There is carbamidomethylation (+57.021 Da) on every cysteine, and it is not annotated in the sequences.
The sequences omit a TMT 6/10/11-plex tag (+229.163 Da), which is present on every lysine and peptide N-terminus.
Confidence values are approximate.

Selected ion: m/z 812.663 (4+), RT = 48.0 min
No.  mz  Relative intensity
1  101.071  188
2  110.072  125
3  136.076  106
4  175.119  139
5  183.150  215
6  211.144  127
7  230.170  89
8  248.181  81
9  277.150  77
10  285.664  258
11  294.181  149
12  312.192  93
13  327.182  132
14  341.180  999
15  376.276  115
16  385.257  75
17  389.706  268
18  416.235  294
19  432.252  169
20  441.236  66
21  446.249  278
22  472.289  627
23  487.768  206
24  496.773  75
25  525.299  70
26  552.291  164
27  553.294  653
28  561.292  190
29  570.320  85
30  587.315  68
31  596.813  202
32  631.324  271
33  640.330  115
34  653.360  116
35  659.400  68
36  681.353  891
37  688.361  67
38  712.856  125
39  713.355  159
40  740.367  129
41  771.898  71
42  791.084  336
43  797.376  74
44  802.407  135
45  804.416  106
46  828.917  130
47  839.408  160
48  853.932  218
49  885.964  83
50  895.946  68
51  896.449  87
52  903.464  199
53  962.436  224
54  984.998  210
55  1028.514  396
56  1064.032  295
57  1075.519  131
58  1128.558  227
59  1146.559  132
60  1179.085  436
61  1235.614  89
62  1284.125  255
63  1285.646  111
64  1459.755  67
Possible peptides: none found
Precursor neutral mass: 3246.623 Da

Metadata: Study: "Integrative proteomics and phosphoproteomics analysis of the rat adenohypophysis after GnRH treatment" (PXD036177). This one is from Rattus norvegicus. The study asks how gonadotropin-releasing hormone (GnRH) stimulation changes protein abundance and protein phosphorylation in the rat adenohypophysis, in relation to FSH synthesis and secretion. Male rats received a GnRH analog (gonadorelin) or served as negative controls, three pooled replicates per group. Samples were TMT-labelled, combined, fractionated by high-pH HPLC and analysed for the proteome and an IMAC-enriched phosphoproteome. Adenohypophysis lysed in 8 M urea, reduced, alkylated, trypsin digested, TMT labelled, high-pH reverse-phase fractionated, IMAC phosphopeptide enrichment; EASY-nLC 1200 nanoLC coupled to Q Exactive HF-X, DDA, MaxQuant. The peptides result from digestion with trypsin. The method of fragmentation was HCD.